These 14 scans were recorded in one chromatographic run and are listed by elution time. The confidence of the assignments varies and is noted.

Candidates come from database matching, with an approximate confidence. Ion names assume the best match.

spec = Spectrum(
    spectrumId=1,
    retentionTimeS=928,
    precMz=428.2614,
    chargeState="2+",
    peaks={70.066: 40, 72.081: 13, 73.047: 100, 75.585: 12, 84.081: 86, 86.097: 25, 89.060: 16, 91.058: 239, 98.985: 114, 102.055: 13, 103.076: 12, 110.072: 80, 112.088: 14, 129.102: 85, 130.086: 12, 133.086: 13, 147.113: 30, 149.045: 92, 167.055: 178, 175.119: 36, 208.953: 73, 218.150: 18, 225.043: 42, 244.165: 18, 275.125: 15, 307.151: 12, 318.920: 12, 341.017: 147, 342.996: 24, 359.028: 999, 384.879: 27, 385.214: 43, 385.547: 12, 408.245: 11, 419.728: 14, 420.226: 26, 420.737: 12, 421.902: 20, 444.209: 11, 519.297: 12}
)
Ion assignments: none
Leading candidate: none found

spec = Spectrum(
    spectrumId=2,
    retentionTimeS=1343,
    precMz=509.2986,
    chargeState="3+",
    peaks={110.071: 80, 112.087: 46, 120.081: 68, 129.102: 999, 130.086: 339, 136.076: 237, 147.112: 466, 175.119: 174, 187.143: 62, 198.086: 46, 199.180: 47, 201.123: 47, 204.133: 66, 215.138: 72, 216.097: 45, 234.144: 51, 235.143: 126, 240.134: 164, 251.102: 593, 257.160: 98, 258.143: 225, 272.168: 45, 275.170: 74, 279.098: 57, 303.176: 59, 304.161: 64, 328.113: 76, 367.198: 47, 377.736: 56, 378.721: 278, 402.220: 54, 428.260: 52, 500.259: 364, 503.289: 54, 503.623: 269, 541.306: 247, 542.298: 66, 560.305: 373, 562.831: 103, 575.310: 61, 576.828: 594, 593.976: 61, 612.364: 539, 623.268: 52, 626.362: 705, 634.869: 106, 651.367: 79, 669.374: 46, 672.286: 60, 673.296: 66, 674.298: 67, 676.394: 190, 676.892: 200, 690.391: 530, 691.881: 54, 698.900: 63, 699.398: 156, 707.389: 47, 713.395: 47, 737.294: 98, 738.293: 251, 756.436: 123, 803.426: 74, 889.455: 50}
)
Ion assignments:
- y(1) +K, 147.112
- y(2) +Q, 275.170
- b(7)++, 377.736
- b(8)++ +T, 428.260
- b(10)++ +PE, 541.306
- b(11)++ +A, 576.828
- b(12)++ +V, 626.362
- b(13)++ +Q, 690.391
- y(1)-H2O, 129.102
- y(1)-NH3, 130.086
- y(2)-H2O, 257.160
- y(2)-NH3, 258.143
- a(2), 199.180
- precursor-H2O+++, 503.289
- precursor-NH3+++, 503.623
- internal ASG-H2O, 198.086
- internal ASG, 216.097
- immonium R-NH3, 112.087
Leading candidate: LLRASGRTPEAVQK (prob. 90%)
Modified residues: none
Organism: Homo sapiens

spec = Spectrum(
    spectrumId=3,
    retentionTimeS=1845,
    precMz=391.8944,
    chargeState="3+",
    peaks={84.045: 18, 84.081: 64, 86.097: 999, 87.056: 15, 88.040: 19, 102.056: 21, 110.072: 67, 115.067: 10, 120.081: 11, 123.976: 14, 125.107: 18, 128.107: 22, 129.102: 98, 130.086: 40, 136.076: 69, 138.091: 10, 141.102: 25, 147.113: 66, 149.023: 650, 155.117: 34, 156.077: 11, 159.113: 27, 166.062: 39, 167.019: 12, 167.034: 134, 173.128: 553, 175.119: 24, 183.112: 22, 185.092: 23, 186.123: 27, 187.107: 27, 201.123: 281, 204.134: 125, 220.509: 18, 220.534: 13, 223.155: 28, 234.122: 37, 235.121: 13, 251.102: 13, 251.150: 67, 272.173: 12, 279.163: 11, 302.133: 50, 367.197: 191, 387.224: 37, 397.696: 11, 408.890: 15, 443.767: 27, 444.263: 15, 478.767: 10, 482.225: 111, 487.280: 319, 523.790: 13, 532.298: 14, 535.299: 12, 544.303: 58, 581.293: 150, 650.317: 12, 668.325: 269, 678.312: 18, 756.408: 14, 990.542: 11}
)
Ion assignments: none
Leading candidate: unidentified

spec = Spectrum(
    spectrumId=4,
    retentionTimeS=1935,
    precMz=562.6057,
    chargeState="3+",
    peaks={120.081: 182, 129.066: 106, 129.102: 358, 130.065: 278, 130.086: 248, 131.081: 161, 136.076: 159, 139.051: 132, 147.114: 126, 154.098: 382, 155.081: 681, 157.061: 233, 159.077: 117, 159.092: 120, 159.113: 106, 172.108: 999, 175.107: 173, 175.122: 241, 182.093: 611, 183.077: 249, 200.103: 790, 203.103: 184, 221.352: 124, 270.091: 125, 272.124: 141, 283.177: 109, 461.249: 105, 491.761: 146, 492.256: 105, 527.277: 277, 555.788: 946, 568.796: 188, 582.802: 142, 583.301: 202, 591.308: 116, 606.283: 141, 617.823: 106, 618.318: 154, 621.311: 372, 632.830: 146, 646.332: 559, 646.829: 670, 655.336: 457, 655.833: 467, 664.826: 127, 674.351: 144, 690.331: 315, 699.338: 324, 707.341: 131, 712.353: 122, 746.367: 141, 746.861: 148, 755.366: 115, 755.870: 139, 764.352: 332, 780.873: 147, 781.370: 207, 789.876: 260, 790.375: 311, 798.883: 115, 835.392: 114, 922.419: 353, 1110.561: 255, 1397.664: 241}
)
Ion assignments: none
Leading candidate: no reliable match

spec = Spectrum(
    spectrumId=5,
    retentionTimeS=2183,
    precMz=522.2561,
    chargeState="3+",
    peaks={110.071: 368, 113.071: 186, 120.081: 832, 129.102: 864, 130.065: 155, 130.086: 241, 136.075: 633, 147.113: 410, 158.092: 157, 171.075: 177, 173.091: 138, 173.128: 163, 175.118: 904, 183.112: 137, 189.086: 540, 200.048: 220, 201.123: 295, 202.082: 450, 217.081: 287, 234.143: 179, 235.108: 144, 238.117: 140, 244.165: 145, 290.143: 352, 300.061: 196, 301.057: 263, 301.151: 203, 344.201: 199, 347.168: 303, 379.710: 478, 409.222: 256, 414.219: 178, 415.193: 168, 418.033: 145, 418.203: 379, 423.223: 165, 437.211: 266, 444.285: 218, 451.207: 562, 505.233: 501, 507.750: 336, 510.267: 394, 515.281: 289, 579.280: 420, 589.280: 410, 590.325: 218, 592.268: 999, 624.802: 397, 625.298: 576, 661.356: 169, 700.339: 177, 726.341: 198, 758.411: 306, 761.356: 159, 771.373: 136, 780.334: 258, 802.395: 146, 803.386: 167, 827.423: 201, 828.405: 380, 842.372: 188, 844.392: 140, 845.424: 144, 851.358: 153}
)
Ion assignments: none
Leading candidate: none found

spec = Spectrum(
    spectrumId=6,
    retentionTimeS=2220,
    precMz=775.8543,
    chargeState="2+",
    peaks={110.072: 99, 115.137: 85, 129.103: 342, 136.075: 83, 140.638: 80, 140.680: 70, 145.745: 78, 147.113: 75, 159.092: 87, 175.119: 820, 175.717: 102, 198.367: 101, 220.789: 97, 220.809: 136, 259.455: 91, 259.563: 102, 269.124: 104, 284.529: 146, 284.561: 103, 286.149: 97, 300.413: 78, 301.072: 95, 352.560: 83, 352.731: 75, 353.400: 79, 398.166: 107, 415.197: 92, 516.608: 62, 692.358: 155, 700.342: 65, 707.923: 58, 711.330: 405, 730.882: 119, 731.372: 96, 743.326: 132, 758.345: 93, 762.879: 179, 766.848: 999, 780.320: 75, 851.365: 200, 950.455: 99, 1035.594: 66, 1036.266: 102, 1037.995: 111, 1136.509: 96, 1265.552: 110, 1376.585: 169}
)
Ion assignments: none
Leading candidate: unknown

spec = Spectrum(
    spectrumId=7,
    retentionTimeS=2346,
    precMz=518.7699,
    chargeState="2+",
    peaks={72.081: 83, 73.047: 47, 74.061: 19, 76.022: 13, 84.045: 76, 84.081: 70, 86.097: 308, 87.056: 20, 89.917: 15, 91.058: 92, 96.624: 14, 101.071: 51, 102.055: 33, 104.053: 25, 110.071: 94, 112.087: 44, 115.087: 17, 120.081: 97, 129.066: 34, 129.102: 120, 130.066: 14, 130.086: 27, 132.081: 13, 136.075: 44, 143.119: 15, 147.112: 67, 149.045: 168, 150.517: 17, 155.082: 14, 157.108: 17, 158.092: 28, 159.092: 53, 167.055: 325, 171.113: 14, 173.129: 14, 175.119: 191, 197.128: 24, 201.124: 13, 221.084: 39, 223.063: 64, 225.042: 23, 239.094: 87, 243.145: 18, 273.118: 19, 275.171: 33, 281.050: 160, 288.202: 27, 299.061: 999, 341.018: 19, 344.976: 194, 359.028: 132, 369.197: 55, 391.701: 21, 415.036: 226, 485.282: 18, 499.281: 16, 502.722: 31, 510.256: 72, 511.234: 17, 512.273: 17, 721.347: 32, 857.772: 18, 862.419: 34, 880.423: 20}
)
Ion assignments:
- y(1) +R, 175.119
- y(7), 880.423
- b(4), 499.281
- b(7) +TFD, 862.419
- y(1)-H2O, 157.108
- y(1)-NH3, 158.092
- y(2)-NH3, 273.118
- precursor-NH3++, 510.256
- immonium V, 72.081
- immonium T, 74.061
- immonium R-NH3, 112.087
- immonium F, 120.081
- immonium W, 159.092
Leading candidate: RGWVTFDR (prob. 40%) / none of these (prob. 60%)

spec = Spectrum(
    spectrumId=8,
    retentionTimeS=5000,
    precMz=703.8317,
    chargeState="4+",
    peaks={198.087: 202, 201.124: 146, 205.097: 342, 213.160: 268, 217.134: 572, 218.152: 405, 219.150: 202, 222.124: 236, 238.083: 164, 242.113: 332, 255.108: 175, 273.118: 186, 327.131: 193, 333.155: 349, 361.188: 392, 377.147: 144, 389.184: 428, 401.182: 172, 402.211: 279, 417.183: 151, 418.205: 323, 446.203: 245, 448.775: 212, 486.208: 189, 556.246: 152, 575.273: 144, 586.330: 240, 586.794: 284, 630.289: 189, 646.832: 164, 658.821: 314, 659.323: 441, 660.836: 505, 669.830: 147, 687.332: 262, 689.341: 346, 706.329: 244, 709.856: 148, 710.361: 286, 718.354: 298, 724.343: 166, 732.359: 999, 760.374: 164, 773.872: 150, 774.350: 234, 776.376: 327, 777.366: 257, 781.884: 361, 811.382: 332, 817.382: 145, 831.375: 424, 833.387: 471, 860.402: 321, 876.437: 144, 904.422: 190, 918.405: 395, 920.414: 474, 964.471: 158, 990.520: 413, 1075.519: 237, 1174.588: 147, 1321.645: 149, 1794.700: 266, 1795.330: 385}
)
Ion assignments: none
Leading candidate: not identified

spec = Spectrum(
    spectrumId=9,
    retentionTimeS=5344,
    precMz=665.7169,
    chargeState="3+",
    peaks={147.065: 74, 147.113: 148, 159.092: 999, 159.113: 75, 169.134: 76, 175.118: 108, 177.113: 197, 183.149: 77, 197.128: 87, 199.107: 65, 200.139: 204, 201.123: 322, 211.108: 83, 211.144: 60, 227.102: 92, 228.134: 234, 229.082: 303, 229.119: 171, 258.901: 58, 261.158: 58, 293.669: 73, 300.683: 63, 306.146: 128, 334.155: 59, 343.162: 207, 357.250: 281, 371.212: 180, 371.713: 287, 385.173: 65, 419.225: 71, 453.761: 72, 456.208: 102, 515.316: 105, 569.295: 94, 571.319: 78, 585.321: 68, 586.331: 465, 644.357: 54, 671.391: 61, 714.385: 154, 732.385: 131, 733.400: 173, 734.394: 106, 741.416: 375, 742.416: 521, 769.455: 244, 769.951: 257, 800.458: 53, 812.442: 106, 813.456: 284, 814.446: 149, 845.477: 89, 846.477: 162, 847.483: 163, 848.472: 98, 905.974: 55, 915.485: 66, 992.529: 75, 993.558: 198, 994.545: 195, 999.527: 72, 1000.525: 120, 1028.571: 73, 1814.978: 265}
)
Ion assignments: none
Leading candidate: unknown

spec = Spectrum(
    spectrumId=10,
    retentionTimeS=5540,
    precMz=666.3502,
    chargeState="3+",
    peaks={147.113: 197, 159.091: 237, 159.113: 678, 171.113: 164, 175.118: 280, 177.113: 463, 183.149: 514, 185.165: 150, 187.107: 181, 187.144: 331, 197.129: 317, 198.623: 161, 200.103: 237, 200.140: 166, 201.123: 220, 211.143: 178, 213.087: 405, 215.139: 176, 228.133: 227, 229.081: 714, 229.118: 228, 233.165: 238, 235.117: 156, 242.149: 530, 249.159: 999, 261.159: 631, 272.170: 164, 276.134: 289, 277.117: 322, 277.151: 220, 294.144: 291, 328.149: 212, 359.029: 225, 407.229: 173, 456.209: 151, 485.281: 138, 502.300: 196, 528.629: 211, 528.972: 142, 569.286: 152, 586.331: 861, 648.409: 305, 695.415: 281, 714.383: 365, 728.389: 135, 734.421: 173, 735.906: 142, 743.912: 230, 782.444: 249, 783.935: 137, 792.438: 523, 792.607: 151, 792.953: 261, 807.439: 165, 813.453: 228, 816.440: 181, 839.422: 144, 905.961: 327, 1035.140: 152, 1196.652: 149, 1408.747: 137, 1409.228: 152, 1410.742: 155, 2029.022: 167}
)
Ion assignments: none
Leading candidate: unidentified

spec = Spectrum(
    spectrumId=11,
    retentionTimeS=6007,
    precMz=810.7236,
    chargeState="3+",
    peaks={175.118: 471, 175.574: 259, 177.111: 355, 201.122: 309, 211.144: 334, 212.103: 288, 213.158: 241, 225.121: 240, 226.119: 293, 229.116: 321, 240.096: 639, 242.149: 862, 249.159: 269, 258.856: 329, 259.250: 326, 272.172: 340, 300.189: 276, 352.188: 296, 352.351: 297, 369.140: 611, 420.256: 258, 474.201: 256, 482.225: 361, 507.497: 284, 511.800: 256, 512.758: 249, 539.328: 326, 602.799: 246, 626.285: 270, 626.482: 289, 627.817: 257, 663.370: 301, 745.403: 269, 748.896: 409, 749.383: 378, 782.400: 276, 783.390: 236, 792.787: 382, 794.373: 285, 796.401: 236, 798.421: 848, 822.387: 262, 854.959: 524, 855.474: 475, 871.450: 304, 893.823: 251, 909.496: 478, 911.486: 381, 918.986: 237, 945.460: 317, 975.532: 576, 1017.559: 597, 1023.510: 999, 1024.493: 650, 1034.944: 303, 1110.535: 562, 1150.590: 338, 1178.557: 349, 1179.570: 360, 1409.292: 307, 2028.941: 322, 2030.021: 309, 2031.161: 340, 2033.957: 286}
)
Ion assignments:
- y(1) +R, 175.118
- y(2) +P, 272.172
- y(6), 782.400
- y(9) +PGS, 1023.510
- y(10) +S, 1110.535
- b(6), 794.373
- b(2)-H2O, 240.096
- b(3)-H2O, 369.140
- b(4)-H2O, 482.225
Leading candidate: EQELFFFHELSPGSCFFLPR (prob. 90%)
Modified residues: none
Organism: Homo sapiens

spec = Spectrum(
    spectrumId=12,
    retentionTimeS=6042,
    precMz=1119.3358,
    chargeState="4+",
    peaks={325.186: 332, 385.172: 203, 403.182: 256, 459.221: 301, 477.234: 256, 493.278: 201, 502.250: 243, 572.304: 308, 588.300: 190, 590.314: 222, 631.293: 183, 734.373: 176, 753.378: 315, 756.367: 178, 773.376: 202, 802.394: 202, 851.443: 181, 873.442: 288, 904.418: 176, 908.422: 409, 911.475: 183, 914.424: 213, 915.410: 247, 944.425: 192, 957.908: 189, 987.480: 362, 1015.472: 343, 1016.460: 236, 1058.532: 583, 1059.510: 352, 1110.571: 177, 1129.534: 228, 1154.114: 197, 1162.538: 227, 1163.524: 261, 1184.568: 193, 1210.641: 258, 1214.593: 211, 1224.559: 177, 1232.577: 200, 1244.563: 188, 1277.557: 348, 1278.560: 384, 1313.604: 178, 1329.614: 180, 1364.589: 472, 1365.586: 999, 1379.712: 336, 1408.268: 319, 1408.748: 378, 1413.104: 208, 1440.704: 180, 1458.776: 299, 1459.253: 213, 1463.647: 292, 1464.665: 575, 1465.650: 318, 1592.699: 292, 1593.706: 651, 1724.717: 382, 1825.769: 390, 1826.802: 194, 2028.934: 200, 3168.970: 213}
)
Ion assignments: none
Leading candidate: no confident match

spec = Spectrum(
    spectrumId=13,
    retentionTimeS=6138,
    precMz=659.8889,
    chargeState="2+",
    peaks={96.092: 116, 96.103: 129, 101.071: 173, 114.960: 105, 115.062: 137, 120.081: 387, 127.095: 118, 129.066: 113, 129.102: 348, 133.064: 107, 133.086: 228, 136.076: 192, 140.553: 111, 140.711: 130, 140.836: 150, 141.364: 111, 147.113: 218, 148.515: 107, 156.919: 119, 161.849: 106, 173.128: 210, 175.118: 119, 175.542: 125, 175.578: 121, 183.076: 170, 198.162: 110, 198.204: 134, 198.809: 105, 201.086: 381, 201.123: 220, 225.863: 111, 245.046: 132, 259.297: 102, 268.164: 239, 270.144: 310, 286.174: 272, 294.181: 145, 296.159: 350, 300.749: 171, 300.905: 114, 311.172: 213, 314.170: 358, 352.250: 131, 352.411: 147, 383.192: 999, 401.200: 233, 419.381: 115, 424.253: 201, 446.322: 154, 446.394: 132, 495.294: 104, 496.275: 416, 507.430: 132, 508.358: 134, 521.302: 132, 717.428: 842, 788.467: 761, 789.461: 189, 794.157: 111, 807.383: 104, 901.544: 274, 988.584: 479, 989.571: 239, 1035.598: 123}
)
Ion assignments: none
Leading candidate: unidentified

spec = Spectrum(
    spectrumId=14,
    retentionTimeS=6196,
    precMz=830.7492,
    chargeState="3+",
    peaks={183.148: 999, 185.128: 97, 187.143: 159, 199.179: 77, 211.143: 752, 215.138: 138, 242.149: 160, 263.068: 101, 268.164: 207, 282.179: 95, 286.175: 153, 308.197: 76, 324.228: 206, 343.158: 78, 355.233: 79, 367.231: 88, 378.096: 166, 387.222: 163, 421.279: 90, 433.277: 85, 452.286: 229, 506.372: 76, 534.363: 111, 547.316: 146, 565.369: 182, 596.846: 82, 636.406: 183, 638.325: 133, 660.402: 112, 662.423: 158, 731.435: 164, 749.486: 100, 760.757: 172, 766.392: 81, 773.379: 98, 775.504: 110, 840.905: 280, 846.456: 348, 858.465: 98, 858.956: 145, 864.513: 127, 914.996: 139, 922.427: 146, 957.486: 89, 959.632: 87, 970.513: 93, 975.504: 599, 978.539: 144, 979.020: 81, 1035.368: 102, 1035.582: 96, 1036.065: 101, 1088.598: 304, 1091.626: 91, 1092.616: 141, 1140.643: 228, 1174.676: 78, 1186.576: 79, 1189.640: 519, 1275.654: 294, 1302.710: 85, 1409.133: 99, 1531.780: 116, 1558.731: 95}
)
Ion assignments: none
Leading candidate: no reliable match

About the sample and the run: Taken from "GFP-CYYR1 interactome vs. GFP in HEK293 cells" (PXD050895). Material from Homo sapiens was analysed. Sample details: strain: HEK293; material: cell lysate; extract: GFP-Trap affinity pull-down. Enzyme used for proteolysis: trypsin. The peptide ions were fragmented by HCD; the mass spectrometer was Q Exactive HF-X.